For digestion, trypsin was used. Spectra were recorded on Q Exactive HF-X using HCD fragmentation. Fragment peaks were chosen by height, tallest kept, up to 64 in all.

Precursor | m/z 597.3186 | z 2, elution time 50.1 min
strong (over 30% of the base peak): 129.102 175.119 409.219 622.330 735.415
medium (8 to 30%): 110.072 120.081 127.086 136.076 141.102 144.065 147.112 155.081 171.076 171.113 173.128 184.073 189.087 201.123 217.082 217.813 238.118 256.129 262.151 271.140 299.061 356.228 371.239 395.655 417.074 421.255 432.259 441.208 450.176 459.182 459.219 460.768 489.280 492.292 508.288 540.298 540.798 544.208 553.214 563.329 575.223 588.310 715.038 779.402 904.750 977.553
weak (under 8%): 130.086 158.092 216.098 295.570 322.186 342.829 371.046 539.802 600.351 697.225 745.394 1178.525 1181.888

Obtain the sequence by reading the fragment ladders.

The neutral mass is 1192.623 Da for the 2+ precursor at m/z 597.3186.

y series read C-terminus first; origin at water plus a proton (19.018):
y1 175.119: +156.101 = R
y2 262.151: +87.032 = S
y3 409.219: +147.068 = F
y4 508.288: +99.069 = V
y5 622.330: +114.042 = N
y6 735.415: +113.085 = L/I
y? 977.553: +242.138 = a gap consistent with E + L/I, or K + N
Subtract the last y ion from the whole peptide (MH+): 216.08 = a gap consistent with D + T, or E + S

Reading from the N-terminal end, the b series starts at a proton (1.007):
b2 217.082: +216.075 = a gap consistent with D + T, or E + S
b? 459.219: +242.137 = a gap consistent with E + L/I, or K + N

These singly charged ions give only part of the sequence: [216.075 Da][242.137 Da]LNVFSR. L is written for L/I.

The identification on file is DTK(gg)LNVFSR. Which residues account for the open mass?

DT accounts for the 216.075 gap (calc. 216.075).
K(gg) accounts for the 242.137 gap (calc. 242.138).
Whole peptide: calculated 1192.620 Da, measured 1192.623.

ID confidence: very strong
Fragment matches:
735.415	y6
622.330	y5
409.219	y3
175.119	y1
508.288	y4
262.151	y2
189.087	a2
459.219	b3
977.553	y7
120.081	immonium F
441.208	b3-H2O
489.280	y7 2+
588.310	precursor-H2O 2+
217.082	b2
356.228	internal K(gg)L
158.092	y1-NH3
539.802	y8 2+